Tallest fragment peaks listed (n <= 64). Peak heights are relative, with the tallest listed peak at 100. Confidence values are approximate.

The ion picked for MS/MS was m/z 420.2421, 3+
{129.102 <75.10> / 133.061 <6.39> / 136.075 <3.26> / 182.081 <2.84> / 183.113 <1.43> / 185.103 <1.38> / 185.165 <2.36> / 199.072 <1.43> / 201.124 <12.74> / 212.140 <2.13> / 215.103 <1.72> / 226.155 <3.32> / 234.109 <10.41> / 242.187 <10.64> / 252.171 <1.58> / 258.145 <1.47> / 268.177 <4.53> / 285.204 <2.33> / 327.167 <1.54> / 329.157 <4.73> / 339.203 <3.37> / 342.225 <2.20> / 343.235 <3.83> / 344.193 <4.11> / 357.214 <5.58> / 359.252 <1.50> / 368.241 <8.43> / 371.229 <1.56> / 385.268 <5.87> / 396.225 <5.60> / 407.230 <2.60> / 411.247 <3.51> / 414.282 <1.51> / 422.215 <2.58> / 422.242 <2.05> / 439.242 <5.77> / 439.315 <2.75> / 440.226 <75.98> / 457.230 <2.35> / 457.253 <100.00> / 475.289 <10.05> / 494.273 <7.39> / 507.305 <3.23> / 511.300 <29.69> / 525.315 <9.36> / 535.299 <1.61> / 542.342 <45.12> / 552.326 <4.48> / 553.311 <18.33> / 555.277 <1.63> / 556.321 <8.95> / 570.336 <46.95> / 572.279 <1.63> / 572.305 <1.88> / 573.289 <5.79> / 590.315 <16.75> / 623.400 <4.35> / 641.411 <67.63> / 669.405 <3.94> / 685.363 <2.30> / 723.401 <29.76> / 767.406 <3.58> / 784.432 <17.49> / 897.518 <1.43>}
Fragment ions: 133.061 = y1, 234.109 = y2, 475.289 = y4, 590.315 = y5, 285.204 = b2, 342.225 = b3, 457.253 = b4, 570.336 = b5, 669.405 = b6, 784.432 = b7, 897.518 = b8, 344.193 = y3-H2O, 572.305 = y5-H2O, 573.289 = y5-NH3, 268.177 = b2-NH3, 439.242 = b4-H2O, 440.226 = b4-NH3, 552.326 = b5-H2O, 553.311 = b5-NH3, 767.406 = b7-NH3, 542.342 = a5, 641.411 = a6, 215.103 = internal VD, 242.187 = internal IK, 329.157 = internal RGD, 343.235 = internal IKT, 357.214 = internal DIK
Best hit: KRGDLVDIKTN [secure, 99%]
Elemental formula: C53H95N17O18 | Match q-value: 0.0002 | Protein match: Large ribosomal subunit protein eL21 (rpl-21, P34334) | Taxon: Caenorhabditis elegans | Precursor neutral mass: 1257.704 Da | Termini: one end was not made by the enzyme | Order not shown by the fragments: K1-R2

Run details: Derived from Caenorhabditis elegans. Recorded for this sample: strain: syp-4::ha(ie29); gfp::cosa-1(meIs8); genotype: HA-tagged SYP-4, GFP-tagged COSA-1; material: meiotic nuclei from germline; time: young adult (48 hours after L1); medium: peptone-enriched nematode growth medium with E. coli OP50; treatment: bait: anti-HA antibody (SYP-4::HA); extract: anti-HA immunoprecipitation, in-gel digestion. Digestion: chymotrypsin.